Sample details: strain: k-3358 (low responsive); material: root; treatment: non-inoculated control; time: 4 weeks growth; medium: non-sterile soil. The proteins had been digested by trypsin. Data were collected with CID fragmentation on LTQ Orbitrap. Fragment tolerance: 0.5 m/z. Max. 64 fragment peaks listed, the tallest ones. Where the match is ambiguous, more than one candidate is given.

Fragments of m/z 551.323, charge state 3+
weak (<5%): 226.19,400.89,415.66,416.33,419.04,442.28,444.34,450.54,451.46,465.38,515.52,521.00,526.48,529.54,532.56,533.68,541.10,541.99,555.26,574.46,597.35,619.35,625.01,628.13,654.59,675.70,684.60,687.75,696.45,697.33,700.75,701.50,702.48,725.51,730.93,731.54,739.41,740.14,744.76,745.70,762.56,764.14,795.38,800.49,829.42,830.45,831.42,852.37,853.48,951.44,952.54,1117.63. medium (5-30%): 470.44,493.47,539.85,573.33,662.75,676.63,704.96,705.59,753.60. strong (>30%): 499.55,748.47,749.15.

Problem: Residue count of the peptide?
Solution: Residues: 16.

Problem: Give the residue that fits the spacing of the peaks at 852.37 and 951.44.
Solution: It works out to 99.07, which fits valine (V) (residue mass 99.07).

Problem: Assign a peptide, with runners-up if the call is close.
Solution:
* GVSGPHFAVVKEALLK: confident

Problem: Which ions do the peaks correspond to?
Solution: 748.47 y14++, 499.55 y14+++, 676.63 y12++, 704.96 y13++, 493.47 y14-H2O+++, 470.44 y13+++, 753.60 b15++, 573.33 y5, 951.44 b10, 628.13 y11++, 739.41 y14-H2O++, 852.37 b9, 451.46 y12+++, 701.50 y6, 400.89 y7++, 574.46 y5 M+1, 853.48 b9 M+1, 702.48 y6 M+1

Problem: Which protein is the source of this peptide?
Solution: Leghemoglobin-1 (KIW84_030843, A0A9D4XTH0, Pisum sativum), residues 98 to 113.

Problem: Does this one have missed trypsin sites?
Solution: 1 left uncut: after K11.

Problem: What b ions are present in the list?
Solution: b9, b10 and b15.